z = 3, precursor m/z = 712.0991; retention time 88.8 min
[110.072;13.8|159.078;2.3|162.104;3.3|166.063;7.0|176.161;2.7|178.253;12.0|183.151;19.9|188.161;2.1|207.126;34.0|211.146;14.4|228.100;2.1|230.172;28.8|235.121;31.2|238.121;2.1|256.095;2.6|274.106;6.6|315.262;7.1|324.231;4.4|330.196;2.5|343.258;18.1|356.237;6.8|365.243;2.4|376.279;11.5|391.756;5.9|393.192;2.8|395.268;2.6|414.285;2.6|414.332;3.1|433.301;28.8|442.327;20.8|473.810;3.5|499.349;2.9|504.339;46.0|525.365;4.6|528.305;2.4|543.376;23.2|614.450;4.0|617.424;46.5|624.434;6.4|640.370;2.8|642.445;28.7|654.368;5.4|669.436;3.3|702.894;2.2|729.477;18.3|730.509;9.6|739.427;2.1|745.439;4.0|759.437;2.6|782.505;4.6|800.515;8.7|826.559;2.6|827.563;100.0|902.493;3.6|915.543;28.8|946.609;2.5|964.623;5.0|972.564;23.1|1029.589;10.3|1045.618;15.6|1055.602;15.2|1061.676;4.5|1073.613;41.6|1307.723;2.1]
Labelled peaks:
110.07	immonium H
159.08	int SA
183.15	int PI-CO
207.13	int PH-CO
211.15	int PI
230.17	cleaved tag
235.12	int PH
256.10	int SAD-H2O
274.11	int SAD
315.26	a1
324.23	int PII
343.26	b1
376.28	y1
393.19	int GTPH
395.27	int PIIA
414.29	y6 2+
414.33	a2
433.30	y2
442.33	b2
504.34	y3
525.37	b3-H2O
543.38	b3
614.45	a4
617.42	y4
624.43	b4-H2O
642.45	b4
654.37	b11 2+
702.89	b12 2+
729.48	b5
730.51	y5
759.44	b13 2+
782.51	b6-H2O
800.52	b6
827.56	y6
915.54	b7
964.62	y7
972.56	b8
1045.62	a9
1055.60	b9-H2O
1061.68	y8
1073.61	b9
1307.72	b11
Putative IDs:
  (+229.16)-LVTVSADGTPHPIIAGK(+229.16) [0.99]
Molecular formula: C91[13C]8H166N22[15N]2O27
Calculated mass: 2133.2563 Da
Share of listed intensity explained: 89%
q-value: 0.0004
Precursor neutral mass: 2133.275 Da

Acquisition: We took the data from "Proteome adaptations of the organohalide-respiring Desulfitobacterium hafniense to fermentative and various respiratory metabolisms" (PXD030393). Source organism: Desulfitobacterium hafniense DCB-2. Sample details: strain: DCB-2; material: cells; extract: OFF-Gel peptide fraction; fraction: 09. Proteins were cut into peptides with trypsin. The spectra come from Orbitrap Fusion Lumos, and fragmentation was by HCD.